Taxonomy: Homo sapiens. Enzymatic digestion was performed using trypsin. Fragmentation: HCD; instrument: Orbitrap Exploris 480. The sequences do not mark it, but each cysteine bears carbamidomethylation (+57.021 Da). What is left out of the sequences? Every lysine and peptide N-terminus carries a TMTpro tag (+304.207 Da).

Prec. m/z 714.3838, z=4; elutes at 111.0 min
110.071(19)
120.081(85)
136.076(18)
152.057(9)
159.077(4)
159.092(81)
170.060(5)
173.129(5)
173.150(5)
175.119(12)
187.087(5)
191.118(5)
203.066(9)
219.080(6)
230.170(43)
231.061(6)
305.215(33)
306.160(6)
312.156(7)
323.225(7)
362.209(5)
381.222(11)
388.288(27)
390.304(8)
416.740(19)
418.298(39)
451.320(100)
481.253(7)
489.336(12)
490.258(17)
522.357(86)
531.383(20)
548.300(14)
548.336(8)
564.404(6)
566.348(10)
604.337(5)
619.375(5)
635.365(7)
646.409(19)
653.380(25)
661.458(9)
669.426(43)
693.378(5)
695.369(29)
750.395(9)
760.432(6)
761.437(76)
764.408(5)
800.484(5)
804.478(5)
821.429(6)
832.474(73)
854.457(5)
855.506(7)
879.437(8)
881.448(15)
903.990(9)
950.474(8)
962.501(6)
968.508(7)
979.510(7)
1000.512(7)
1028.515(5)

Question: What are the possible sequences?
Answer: LLDDAM[Oxidation]AADKSDEWFAK
Match confidence: near certain
Next best: -

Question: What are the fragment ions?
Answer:
| m/z | ion |
|---|---|
| 451.320 | y1 |
| 522.357 | y2 |
| 120.081 | Imm-F |
| 159.092 | Imm-W |
| 761.437 | b4 |
| 832.474 | b5 |
| 669.426 | y3 |
| 418.298 | b1 |
| 305.215 | whole tag |
| 531.383 | b2 |
| 646.409 | b3 |
| 750.395 | internal DKSD |
| 203.066 | internal SD |
| 548.336 | internal DK |
| 390.304 | a1 |
| 1000.512 | b13^2 |
| 635.365 | internal DKS |
| 855.506 | y4 |
| 979.510 | b6 |
| 231.061 | internal DD |
| 219.080 | internal AM[Oxidation] |
| 619.375 | internal ADK |
| 764.408 | internal KSDE |
| 804.478 | a5 |
Probably co-isolated: NEFWFSDGSLSDK, 3+, precursor 714.03. Ions: b2 548.300, y2 566.348, y3 653.380, b3 695.369, b4 881.448, b5 1028.515